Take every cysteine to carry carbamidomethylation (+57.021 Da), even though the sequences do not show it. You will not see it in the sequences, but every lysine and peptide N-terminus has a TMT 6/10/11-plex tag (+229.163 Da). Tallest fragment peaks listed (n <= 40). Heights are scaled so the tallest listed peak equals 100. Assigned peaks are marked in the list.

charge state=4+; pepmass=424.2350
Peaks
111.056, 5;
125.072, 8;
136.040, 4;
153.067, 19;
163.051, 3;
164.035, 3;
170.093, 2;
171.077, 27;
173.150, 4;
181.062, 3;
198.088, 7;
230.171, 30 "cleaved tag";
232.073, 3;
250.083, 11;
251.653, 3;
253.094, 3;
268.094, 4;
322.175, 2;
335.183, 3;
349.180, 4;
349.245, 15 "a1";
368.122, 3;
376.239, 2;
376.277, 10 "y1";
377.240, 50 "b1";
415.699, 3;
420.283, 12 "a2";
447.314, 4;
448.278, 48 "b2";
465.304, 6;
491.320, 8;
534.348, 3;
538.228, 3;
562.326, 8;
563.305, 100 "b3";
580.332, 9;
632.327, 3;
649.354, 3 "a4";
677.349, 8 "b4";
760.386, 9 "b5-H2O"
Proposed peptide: FAN(deam)NTSVEPQK
Reliability: 0.50
Not ruled out: FANN(deam)TSVEPQK, probability 0.45
Too few site-determining ions to place the modification firmly.
Neutral mass: 1692.911 Da

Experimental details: Organism of origin: Mus musculus. Recorded for this sample: strain: C57BL/6J; material: pancreatic islets.